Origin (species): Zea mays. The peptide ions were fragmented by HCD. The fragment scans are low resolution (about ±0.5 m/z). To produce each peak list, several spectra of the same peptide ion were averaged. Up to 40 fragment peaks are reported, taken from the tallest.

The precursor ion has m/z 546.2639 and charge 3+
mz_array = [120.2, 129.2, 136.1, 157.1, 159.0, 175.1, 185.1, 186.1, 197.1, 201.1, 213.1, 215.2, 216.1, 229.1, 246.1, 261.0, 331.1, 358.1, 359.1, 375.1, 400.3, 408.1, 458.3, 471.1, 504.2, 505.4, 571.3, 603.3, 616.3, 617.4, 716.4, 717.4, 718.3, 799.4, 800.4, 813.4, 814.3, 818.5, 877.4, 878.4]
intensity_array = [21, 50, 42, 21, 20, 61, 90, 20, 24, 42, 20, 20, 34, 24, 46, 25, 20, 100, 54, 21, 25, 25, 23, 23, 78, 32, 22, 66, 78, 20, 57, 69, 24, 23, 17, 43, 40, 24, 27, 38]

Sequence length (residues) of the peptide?
17 amino acid residues.

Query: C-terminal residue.
Arginine (R).

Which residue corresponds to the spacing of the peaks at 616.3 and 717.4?
The observed gap, 101.1, agrees with the residue mass of threonine (T), 101.0.

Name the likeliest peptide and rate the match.
TNDSAGDGTTTASVLAR 99%

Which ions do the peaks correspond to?
175.1 = y1 | 246.1 = y2 | 458.3 = y4 | 616.3 = y6 | 717.4 = y7 | 818.5 = y8 | 216.1 = b2 | 331.1 = b3 | 157.1 = y1-H2O | 471.1 = b5-H2O | 617.4 = y6 13C